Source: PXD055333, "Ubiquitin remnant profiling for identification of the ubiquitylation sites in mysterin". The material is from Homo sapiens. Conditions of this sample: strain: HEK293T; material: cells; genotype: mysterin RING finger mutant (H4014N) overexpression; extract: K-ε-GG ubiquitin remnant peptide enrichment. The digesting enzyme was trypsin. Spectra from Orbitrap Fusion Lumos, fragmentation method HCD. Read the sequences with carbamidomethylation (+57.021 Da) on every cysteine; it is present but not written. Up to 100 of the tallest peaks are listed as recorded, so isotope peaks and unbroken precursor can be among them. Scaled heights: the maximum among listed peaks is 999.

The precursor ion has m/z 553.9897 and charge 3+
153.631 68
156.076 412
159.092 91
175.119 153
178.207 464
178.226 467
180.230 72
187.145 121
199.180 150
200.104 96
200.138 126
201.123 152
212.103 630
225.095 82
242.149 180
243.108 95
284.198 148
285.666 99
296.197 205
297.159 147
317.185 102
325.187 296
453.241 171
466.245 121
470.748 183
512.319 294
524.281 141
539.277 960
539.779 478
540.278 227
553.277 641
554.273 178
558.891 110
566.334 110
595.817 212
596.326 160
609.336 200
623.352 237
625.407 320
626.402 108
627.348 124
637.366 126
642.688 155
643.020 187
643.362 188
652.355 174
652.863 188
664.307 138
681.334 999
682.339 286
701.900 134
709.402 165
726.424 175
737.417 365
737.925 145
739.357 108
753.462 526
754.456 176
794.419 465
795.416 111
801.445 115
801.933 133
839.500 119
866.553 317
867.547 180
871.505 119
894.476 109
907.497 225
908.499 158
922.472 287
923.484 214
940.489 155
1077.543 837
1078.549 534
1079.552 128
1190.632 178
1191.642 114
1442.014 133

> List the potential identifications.
1) K[GG]GLVLQLIQSYQR (confidence 0.99)

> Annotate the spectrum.
175.12: y1, 466.25: y3, 512.32: b4, 625.41: b5, 664.31: y5-NH3, 681.33: y5, 682.34: y5 M+1, 709.40: y12++, 753.46: b6, 794.42: y6, 795.42: y6 M+1, 866.55: b7, 907.50: y7, 908.50: y7 M+1

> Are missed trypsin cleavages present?
Missed cleavages: none.

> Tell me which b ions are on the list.
b4, b5, b6 and b7.